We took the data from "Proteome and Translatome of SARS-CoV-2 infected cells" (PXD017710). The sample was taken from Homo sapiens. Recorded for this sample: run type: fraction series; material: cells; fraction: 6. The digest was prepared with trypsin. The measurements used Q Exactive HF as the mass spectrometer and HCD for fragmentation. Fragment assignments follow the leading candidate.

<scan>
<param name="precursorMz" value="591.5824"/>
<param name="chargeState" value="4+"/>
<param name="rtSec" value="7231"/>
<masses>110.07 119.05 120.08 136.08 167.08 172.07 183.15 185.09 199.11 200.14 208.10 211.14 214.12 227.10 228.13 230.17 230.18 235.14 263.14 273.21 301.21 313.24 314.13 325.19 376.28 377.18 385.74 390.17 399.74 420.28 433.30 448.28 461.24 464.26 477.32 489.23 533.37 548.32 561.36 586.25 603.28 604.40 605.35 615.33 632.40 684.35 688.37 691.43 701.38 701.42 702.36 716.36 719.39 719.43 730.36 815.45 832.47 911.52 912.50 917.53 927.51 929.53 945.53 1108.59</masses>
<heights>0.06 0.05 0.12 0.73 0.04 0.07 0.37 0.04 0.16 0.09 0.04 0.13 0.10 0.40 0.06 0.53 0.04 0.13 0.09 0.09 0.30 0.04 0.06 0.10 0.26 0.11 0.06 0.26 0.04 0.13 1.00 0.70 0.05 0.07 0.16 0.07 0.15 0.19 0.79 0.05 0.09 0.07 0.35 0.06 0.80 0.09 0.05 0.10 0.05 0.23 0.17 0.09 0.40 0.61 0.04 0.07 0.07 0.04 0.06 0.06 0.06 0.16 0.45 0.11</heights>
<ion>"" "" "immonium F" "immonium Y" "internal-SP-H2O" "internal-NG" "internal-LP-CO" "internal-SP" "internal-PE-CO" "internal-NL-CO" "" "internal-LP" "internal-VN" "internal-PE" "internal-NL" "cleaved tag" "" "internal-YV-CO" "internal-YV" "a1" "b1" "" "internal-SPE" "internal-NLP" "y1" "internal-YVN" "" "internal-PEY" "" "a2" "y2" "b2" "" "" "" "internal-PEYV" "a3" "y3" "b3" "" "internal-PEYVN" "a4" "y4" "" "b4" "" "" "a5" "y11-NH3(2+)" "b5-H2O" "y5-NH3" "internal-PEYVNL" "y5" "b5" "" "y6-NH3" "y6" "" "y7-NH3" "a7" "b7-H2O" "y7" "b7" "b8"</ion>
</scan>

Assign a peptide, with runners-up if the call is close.
- [+229.1629]-AFLASPEYVNLPINGN[+0.9840]GK[+229.1629], 99%

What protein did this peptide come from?
Glutathione S-transferase P (GSTP1, P09211), residues 192 to 209.